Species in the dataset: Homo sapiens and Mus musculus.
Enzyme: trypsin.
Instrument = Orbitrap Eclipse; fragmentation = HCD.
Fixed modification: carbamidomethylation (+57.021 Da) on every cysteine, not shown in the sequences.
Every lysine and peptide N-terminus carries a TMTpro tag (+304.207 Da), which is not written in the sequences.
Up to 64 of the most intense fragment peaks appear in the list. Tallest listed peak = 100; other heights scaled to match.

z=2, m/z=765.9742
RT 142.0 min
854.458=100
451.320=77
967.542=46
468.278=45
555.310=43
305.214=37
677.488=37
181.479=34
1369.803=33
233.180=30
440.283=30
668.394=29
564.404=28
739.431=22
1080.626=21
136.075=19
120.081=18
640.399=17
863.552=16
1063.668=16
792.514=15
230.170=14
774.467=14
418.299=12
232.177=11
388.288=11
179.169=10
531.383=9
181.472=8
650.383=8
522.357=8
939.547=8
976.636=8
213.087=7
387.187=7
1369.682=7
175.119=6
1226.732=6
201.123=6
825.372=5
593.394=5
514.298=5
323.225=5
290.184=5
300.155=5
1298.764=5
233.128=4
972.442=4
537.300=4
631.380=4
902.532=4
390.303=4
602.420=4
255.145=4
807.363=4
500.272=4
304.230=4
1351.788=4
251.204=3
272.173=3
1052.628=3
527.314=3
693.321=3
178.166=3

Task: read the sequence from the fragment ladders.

The precursor ion (m/z 765.9742, charge 2+) has a neutral mass of 1529.934 Da.

y series (read from the C-terminus; start 19.018, water plus a proton):
y1 451.320: +432.302 = K(+304.21)
y2 564.404: +113.084 = L/I
y3 677.488: +113.084 = L/I
y4 792.514: +115.026 = D
y5 863.552: +71.038 = A
y6 976.636: +113.084 = L/I
y7 1063.668: +87.032 = S
Remainder from the last y ion to MH+: 467.27 = Y with the terminal +304.21

b ions in order from the N-terminus, measured from a proton (1.007):
b1 468.278: +467.271 = Y with the terminal +304.21
b2 555.310: +87.032 = S
b3 668.394: +113.084 = L/I
b4 739.431: +71.037 = A
b5 854.458: +115.027 = D
b6 967.542: +113.084 = L/I
b7 1080.626: +113.084 = L/I
Whole peptide (MH+, less water) minus the last b ion: 432.30 = K(+304.21)

Matched peptide: YSLADLLK. Calculated mass: 1529.931 Da. The steps do not tell L from I, so the letters chosen there are not shown by the ladders.

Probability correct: 0.99
Peaks accounted for: y1 (451.320), y2 (564.404), y3 (677.488), y4 (792.514), y5 (863.552), y6 (976.636), y7 (1063.668), b1 (468.278), b2 (555.310), b3 (668.394), b4 (739.431), b5 (854.458), b6 (967.542), b7 (1080.626), b2-H2O (537.300), b3-H2O (650.383), a1 (440.283), a2 (527.314), a3 (640.399), a6 (939.547), a7 (1052.628), internal-SL (201.123), internal-LAD (300.155), internal-SLAD (387.187), imm(Y) (136.075), tag ion (305.214)